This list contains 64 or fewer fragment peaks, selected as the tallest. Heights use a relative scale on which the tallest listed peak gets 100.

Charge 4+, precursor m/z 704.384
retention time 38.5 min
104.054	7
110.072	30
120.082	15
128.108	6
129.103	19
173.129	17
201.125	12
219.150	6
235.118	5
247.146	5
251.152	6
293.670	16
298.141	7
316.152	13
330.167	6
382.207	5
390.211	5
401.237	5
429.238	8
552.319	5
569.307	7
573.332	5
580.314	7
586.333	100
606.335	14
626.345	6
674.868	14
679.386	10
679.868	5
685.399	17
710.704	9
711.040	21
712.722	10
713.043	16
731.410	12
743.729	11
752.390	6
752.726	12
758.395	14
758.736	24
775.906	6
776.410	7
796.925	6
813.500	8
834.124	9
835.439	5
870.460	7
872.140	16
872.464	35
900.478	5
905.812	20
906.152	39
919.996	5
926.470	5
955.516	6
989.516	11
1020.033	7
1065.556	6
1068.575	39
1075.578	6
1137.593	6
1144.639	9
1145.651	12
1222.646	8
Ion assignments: 390.211 [y3+], 586.333 [y5+], 293.670 [y5++], 685.399 [y6+], 813.500 [y7+], 606.335 [y11++], 674.868 [y12++], 731.410 [y13++], 796.925 [y14++], 870.460 [y15++], 919.996 [y16++], 955.516 [y17++], 1020.033 [y18++], 1068.575 [y19++], 712.722 [y19+++], 758.395 [y20+++], 872.140 [y23+++], 905.812 [y24+++], 201.125 [b2+], 316.152 [b3+], 429.238 [b4+], 679.386 [b6+], 1075.578 [b10+], 1222.646 [b11+], 1065.556 [b19++], 710.704 [b19+++], 743.729 [b20+++], 569.307 [y5-NH3+], 298.141 [b3-H2O+], 173.129 [a2+], 219.150 [internal VF-CO], 235.118 [internal HP], 247.146 [internal VF], 251.152 [internal IH], 330.167 [internal TDL], 104.054 [immonium M], 110.072 [immonium H], 120.082 [immonium F], 711.040 [b19+++ iso1], 758.736 [y20+++ iso1], 906.152 [y24+++ iso1]
Putative peptide: VTDLIHPEAVFMLHGFGHKVPVQSR (0.99)
Calculated mass: 2813.4799 Da | Share of listed intensity explained: 74% | Protein: Thiosulfate reductase / polysulfide reductase chain A (SAMN02745219_00144, A0A1M6AHT1) | Residues: 634-658 | Measured neutral mass: 2813.507 Da | Peptide ends: one end was not made by the enzyme | Order not fixed by the main ion series: G15-H18, P21-V22, Q23-R25

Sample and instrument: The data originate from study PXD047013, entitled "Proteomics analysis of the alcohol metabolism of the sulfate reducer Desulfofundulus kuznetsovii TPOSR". The sample was taken from Desulfofundulus sp. TPOSR. The proteins were cleaved with trypsin. These are HCD spectra acquired on Orbitrap Exploris 480.